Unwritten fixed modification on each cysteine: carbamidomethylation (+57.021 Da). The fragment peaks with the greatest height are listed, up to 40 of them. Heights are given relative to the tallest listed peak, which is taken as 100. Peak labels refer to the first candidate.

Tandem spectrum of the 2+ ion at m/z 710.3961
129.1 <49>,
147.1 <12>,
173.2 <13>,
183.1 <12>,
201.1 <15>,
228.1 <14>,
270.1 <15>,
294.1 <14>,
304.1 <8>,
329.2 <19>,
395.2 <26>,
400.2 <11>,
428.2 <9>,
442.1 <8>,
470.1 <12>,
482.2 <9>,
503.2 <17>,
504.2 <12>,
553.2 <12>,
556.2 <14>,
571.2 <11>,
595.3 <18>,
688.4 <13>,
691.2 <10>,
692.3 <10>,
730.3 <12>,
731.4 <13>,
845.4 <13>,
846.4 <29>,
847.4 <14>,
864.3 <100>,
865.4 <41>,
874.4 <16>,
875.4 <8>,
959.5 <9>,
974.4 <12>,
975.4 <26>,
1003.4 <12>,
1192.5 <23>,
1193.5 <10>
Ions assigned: {"y1-H2O": 129.1, "y1": 147.1, "b2": 228.1, "y2": 294.1, "b3": 329.2, "y3": 395.2, "a4": 400.2, "b4": 428.2, "b5": 556.2, "y5": 595.3, "y6-H2O or b7-H2O": 692.3, "y8-H2O": 846.4, "y8": 864.3, "y8 iso1": 865.4, "y9-H2O": 974.4, "y11": 1192.5, "y11 iso1": 1193.5}
Rank 1: KVTVQPGDTVTFK (prob. 99%)
Modified residues: none | Chemical formula: C64H106N16O20 | Calculated monoisotopic mass: 1418.7769 Da | Precursor error: +0.5 ppm | Share of listed intensity explained: 59% | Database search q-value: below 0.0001 | Protein match: Plastocyanin (Tery_2563, Q111R2) | Species: Trichodesmium erythraeum | Precursor neutral mass: 1418.778 Da | Order not shown by the fragments: K1-V2, P6-D8, T9-V10

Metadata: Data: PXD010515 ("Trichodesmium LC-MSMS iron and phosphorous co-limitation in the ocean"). Sample: Trichodesmium erythraeum IMS101. Recorded for this sample: strain: IMS101. The protease used was trypsin. Instrument = Orbitrap Fusion. Fragments were measured at unit resolution, so match them within 0.5 m/z.